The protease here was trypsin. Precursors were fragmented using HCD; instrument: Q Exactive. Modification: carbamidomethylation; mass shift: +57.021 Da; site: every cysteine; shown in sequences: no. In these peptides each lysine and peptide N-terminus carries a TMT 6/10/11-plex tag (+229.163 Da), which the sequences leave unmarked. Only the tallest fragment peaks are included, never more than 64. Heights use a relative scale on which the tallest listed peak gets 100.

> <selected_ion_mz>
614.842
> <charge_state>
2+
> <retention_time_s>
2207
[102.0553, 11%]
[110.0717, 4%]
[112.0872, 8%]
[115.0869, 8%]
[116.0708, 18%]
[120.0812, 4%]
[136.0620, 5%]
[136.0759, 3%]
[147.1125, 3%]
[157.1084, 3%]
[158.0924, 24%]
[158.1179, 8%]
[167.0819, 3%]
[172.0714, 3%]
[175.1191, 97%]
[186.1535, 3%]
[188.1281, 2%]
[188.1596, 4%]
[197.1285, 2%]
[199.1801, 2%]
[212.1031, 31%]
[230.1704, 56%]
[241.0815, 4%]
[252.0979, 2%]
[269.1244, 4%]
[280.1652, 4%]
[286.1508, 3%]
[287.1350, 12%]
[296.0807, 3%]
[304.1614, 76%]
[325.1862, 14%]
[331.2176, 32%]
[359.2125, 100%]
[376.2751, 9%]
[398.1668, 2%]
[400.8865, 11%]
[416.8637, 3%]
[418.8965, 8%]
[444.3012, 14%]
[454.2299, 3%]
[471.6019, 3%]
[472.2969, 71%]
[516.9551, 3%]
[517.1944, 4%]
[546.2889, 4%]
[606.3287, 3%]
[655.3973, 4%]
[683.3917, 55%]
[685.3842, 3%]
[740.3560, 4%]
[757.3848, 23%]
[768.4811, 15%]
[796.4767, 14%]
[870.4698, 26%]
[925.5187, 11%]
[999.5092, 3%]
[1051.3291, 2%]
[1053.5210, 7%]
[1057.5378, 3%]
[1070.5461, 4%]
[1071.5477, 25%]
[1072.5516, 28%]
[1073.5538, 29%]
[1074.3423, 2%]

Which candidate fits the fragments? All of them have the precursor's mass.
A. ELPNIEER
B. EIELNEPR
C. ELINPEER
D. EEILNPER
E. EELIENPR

The answer is A, ELPNIEER. Matches (b and y ions) = 10 for A, 5 for B, 8 for C, 5 for D and 3 for E.

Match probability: 99%
Peak identities: immonium E 102.0553 | immonium R-NH3 112.0872 | y1-H2O 157.1084 | y1-NH3 158.0924 | y1 175.1191 | PN internal 212.1031 | whole tag 230.1704 | y2-H2O 286.1508 | y2-NH3 287.1350 | y2 304.1614 | LPN internal 325.1862 | a1 331.2176 | b1 359.2125 | a2 444.3012 | PNIE internal 454.2299 | b2 472.2969 | y4 546.2889 | precursor-NH3(2+) 606.3287 | a4 655.3973 | b4 683.3917 | y6-NH3 740.3560 | y6 757.3848 | a5 768.4811 | b5 796.4767 | y7 870.4698 | b6 925.5187